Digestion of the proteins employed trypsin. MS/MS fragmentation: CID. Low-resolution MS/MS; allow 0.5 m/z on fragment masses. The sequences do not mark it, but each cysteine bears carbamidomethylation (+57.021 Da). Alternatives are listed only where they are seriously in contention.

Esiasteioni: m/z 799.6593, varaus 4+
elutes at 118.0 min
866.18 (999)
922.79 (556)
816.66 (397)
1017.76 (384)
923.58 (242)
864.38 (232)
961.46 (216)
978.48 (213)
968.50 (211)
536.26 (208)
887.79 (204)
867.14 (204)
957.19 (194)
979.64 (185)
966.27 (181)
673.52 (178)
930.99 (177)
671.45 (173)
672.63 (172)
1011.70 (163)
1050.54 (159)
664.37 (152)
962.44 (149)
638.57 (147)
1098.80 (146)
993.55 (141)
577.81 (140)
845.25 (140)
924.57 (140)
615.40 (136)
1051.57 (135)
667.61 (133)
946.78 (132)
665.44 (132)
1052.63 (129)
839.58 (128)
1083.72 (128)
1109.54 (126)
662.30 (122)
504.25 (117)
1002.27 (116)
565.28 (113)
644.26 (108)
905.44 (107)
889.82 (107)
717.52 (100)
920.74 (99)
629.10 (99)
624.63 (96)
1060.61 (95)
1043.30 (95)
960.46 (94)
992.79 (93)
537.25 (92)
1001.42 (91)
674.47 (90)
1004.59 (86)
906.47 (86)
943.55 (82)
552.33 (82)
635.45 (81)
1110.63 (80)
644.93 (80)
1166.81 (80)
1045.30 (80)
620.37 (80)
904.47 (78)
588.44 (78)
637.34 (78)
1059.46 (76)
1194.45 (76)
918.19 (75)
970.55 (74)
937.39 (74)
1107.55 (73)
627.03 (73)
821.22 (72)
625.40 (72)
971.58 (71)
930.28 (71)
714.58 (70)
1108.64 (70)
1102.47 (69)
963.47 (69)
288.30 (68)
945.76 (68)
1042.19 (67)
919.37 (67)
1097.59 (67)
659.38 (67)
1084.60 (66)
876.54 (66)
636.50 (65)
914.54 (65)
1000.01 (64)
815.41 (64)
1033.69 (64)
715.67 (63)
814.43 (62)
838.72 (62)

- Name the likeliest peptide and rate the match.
  AENLHPKPDFVIVGNVISASNEEAQELM[Oxidation]K
Confidence in the match: high, 99%
Competing matches: none

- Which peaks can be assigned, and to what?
  y4 (536.26) | y5 (664.37) | y7 (864.38) | y8 (993.55) | y9 (1107.55) | y10 (1194.45) | y17^2+ (918.19) | y20^2+ (1097.59) | b5 (565.28) | b6 (662.30) | b15^2+ (816.66) | b16^2+ (866.18) | b17^2+ (922.79) | b18^2+ (966.27) | b20^2+ (1045.30) | b22^2+ (1166.81) | y4 iso1 (537.25)

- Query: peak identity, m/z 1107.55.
  m/z 1107.55 is y9: the last 9 residues (NEEAQELMK), charge 1+.

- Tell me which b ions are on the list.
  b5, b6, b15, b16, b17, b18, b20 and b22.

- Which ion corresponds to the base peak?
  The ion observed at m/z 866.18 is b16^2+. It represents the first 16 residues (AENLHPKPDFVIVGNV), charge 2+.